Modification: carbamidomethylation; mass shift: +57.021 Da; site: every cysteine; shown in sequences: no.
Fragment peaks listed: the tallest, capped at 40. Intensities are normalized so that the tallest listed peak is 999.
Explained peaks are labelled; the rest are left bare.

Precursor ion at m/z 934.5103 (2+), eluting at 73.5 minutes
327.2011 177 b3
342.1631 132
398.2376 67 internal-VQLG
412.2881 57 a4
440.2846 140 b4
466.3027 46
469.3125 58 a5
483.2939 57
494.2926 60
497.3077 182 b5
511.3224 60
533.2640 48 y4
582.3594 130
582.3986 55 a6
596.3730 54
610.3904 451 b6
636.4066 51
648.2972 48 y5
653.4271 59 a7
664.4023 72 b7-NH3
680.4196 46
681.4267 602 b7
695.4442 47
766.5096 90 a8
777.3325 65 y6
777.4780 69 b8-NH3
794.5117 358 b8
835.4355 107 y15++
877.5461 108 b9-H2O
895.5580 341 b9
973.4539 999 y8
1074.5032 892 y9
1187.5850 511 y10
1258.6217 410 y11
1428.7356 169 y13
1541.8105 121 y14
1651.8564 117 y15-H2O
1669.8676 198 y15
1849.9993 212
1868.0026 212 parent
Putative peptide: VVQLGLALTPVEDETQR
Assignment confidence: near certain
Elemental formula: C81H138N22O28
Error: +0.5 ppm
Intensity explained: 88%
Observed mass: 1867.006 Da

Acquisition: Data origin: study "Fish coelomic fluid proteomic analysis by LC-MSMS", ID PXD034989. Cleaved with trypsin. Tandem mass spectra were obtained on timsTOF Pro.